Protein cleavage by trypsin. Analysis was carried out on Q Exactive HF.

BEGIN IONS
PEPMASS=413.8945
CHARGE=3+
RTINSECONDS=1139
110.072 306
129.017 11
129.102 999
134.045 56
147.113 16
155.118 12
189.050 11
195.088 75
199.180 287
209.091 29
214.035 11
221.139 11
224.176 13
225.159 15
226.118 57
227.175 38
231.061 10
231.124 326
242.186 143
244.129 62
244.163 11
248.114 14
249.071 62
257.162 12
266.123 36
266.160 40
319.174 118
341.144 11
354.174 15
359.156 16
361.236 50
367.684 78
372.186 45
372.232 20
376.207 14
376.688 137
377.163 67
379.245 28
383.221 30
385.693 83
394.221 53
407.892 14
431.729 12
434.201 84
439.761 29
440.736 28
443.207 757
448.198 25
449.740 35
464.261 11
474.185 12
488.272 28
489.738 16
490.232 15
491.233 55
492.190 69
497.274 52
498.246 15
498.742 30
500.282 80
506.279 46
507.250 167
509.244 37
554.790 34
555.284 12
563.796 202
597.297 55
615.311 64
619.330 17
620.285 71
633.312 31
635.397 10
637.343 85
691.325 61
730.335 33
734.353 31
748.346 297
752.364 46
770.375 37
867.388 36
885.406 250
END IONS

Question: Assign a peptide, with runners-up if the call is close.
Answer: LIKDLESM(ox)FK, 0.90

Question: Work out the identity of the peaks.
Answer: 129.102 [y1-18] | 443.207 [y7^2] | 199.180 [a2] | 885.406 [y7] | 563.796 [y9^2] | 507.250 [y8^2] | 376.688 [y6-18^2] | 434.201 [y7-18^2] | 385.693 [y6^2] | 752.364 [y6-18] | 227.175 [b2] | 770.375 [y6] | 867.388 [y7-18] | 554.790 [y9-18^2] | 498.742 [y8-17^2] | 147.113 [y1] | 498.246 [y8-18^2] | 407.892 [p-18^3] | 555.284 [y9-17^2]

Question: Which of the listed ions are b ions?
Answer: b2.

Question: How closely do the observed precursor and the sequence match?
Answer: A theoretical m/z of 413.8933 puts the error at +2.9 ppm.